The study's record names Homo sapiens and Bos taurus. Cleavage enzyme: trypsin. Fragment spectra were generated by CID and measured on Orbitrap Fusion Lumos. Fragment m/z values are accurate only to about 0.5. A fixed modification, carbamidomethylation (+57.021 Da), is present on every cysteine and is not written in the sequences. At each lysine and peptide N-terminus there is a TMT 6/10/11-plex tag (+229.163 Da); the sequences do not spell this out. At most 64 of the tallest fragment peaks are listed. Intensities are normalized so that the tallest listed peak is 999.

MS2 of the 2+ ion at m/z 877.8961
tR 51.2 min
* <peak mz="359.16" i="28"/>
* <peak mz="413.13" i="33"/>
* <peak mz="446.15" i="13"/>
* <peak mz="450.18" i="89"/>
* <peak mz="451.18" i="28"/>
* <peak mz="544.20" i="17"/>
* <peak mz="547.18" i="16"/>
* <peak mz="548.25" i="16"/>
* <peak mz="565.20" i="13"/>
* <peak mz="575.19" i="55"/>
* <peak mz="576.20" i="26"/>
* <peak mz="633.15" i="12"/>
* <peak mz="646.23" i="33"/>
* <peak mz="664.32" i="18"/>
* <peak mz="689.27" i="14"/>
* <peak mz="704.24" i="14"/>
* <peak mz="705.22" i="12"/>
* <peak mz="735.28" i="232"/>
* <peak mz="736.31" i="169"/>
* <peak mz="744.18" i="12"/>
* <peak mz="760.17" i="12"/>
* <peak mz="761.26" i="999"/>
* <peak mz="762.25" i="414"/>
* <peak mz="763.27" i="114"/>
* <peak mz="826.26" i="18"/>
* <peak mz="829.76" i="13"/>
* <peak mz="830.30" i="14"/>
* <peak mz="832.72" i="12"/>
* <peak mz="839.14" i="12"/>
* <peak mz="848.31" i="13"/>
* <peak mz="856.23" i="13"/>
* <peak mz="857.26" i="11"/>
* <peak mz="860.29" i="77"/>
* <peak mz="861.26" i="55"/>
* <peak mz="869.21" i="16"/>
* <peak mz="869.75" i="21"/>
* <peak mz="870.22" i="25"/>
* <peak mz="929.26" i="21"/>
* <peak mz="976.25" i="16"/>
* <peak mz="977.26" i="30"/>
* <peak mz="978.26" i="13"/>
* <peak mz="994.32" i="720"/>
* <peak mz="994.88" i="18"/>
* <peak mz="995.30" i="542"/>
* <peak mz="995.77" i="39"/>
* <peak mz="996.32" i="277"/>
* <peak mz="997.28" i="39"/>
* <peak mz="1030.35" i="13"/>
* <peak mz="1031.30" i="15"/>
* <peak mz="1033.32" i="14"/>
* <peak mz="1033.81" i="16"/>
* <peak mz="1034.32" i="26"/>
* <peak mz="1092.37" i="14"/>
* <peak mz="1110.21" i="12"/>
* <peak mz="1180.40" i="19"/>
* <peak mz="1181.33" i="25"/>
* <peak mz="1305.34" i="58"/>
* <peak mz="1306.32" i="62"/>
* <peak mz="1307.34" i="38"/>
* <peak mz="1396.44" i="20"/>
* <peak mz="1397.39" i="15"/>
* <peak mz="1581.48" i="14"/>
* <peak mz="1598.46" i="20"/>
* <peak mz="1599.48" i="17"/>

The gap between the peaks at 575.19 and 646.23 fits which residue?
Spacing 71.04 -> alanine (A), residue mass 71.04.

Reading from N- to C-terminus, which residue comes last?
R = arginine.

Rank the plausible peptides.
1. ESEADPATCDFQR, probability 99%

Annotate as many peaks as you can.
[(450.18, "y3"), (565.20, "y4"), (994.32, "y8"), (359.16, "b1"), (575.19, "b3"), (646.23, "b4"), (761.26, "b5"), (929.26, "b7"), (1305.34, "b10"), (977.26, "y8-NH3"), (451.18, "y3 M+1"), (576.20, "b3 M+1"), (762.25, "b5 M+1"), (978.26, "y8-NH3 M+1")]

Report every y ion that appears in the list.
y3, y4 and y8.